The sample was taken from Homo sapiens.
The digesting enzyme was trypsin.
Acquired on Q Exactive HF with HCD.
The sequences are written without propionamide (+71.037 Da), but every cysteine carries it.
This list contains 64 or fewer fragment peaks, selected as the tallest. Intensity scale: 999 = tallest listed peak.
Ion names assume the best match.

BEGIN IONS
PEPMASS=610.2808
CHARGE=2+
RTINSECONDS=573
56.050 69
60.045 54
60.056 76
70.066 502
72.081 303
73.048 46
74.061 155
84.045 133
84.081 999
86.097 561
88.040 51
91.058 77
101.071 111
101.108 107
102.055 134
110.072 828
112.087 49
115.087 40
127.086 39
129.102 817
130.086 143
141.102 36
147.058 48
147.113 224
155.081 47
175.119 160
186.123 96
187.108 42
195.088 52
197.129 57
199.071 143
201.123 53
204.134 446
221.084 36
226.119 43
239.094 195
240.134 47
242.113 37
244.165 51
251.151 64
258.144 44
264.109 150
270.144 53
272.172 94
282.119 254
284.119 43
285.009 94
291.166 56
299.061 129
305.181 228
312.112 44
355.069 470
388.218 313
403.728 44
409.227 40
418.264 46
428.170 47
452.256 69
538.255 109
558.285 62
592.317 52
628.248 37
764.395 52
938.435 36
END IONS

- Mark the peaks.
  y_1 +K at 147.113, y_2 +G at 204.134, y_3 +T at 305.181, y_4 +L at 418.264, y_5 +C at 592.317, y_7 +TA at 764.395, y_8 +C at 938.435, y_9²⁺ +H at 538.255, b_3 +SGH at 282.119, b_6 +CTA at 628.248, y_1-H2O at 129.102, y_1-NH3 at 130.086, y_2-H2O at 186.123, y_2-NH3 at 187.108, b_3-H2O at 264.109, a_1 at 60.045, T immonium at 74.061, K-NH3 immonium at 84.081, L/I immonium at 86.097, K immonium at 101.108, H immonium at 110.072

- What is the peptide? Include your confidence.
  SGHCTACLTGK
Probability: 0.99

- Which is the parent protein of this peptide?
  Amidophosphoribosyltransferase (PPAT, Q06203), residues 500 to 510.

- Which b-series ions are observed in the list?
  b3 and b6.

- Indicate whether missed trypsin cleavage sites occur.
  Missed sites: 0.